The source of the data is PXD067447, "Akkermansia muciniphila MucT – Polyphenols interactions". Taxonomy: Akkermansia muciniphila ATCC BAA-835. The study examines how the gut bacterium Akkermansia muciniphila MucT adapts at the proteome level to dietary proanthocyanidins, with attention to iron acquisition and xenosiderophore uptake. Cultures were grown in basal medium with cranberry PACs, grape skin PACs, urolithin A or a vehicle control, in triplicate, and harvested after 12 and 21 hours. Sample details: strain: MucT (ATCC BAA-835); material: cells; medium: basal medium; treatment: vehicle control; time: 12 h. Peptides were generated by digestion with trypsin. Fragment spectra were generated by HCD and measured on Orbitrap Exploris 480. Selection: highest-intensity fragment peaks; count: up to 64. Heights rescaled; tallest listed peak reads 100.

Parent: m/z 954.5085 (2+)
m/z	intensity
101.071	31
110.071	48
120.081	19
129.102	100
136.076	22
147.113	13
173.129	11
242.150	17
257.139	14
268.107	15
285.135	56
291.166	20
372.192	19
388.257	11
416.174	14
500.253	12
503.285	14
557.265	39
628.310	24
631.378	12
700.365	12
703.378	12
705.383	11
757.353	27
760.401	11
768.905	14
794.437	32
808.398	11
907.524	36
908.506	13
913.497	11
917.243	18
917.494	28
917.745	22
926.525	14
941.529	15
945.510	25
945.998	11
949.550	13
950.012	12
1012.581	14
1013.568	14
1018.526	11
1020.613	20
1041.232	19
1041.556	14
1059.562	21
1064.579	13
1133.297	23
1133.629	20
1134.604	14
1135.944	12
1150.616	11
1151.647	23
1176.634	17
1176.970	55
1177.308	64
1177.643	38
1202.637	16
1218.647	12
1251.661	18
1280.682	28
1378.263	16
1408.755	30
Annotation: y1 at 147.113, y3 at 388.257, y4 at 503.285, y5 at 631.378, y6 at 794.437, y7 at 907.524, y8 at 1020.613, y9 at 1151.647, y10 at 1280.682, y12 at 1408.755, y13(2+) at 768.905, b3 at 372.192, b4 at 500.253, b5 at 557.265, b6 at 628.310, b7 at 757.353, y1-H2O at 129.102, y9-H2O at 1133.629, y9-NH3 at 1134.604, y13-NH3(2+) at 760.401, precursor-H2O(2+) at 945.510, precursor-NH3(2+) at 945.998, immonium Q at 101.071, immonium F at 120.081, immonium Y at 136.076
Rank 1: [-17.0265]-QFIQGAEMILYKDLQK (confidence 90%)
Modifications: cyclisation to pyroglutamate on the N-terminus | Precursor mass error: +8.5 ppm | Protein match: Glycosyltransferase RgtA/B/C/D-like domain-containing protein (Amuc_0313, B2UMU9) | Protein positions: 605-620 | Order taken from the database: Q1-I3, L14-Q15